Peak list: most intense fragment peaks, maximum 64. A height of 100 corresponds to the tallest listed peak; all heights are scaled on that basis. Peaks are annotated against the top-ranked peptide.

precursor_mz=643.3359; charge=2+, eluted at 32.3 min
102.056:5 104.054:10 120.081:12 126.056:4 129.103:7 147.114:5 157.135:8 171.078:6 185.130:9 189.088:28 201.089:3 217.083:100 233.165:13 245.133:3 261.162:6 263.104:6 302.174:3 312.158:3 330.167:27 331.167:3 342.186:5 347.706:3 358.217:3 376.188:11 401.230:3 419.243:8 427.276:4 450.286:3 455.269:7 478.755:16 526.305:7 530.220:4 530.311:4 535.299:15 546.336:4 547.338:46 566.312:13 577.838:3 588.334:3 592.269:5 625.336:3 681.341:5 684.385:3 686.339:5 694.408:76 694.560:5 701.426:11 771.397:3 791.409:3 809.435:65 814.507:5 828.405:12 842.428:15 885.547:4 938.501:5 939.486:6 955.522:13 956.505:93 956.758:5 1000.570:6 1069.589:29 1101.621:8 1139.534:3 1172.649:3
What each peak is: E immonium 102.056, F immonium 120.081, y1-H2O 129.103, y1 147.114, a2 189.088, b2 217.083, internal-IF-CO 233.165, internal-IF 261.162, internal-FD 263.104, a3 302.174, b3-H2O 312.158, b3 330.167, y5++ 347.706, internal-IFD 376.188, internal-PFR 401.230, y3 450.286, y7++ 478.755, y4-NH3 530.311, y8++ 535.299, y4 547.338, b5 592.269, y5 694.408, y6 809.435, y7-H2O 938.501, y7-NH3 939.486, y7 956.505, y8 1069.589
Candidate sequences:
1. SEIFDFPFRK | 99%
Elemental formula: C62H88N14O16
Share of listed intensity explained: 73%
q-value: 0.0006
Observed mass: 1284.657 Da
Residues whose order the peaks leave open: S1-E2, F8-R9

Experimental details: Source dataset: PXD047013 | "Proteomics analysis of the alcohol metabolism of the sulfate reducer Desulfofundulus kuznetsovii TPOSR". The sample analysed here came from Desulfofundulus sp. TPOSR. Recorded for this sample: strain: TPOSR (DSM 110707); genome: GCF_011393055.1; material: cells; treatment: methanol (20 mM) as electron donor; time: mid-exponential phase. The digesting enzyme was trypsin. Measured on Orbitrap Exploris 480 (HCD).